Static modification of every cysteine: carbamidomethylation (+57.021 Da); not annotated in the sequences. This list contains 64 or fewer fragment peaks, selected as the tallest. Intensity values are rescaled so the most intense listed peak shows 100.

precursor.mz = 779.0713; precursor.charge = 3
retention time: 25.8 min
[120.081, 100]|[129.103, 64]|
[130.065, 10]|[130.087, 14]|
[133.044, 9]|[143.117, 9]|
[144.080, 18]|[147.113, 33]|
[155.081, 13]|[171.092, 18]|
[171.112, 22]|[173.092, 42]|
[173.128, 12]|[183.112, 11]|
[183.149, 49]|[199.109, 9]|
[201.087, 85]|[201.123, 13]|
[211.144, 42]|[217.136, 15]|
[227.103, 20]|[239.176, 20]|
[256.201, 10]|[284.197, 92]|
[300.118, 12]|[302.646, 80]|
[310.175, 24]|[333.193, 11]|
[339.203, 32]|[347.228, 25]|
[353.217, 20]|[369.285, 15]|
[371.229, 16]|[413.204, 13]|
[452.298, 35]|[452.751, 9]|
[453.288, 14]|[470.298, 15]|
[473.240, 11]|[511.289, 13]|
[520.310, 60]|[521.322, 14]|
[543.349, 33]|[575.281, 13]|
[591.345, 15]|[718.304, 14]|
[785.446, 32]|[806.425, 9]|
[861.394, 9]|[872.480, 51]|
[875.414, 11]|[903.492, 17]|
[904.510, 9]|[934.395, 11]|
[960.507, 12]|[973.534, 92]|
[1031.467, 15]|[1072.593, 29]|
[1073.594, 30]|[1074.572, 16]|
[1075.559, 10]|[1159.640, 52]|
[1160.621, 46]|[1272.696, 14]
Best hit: AEFPIFDKVDVNGPNTAPIYK (prob. 90%)
Modified residues: none; Monoisotopic mass: 2334.1896 Da; Error: +1.1 ppm; Matched intensity: 30%; Bonds covered: 9 of 20; Species: Brachypodium distachyon
What each peak is: 147.11 -> y1+; 310.18 -> y2+; 520.31 -> y4+; 591.35 -> y5+; 806.43 -> y7+; 903.49 -> y8+; 960.51 -> y9+; 1074.57 -> y10+; 201.09 -> b2+; 129.10 -> y1-H2O+; 130.09 -> y1-NH3+; 173.09 -> a2+; 473.24 -> int(PIFD); 120.08 -> imm F

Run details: The sample comes from Brachypodium distachyon. Conditions of this sample: material: leaf; health: healthy; extract: co-immunoprecipitation eluate, in-gel trypsin digest. Digestion protease: trypsin. MS/MS on Q Exactive HF, fragmentation by HCD.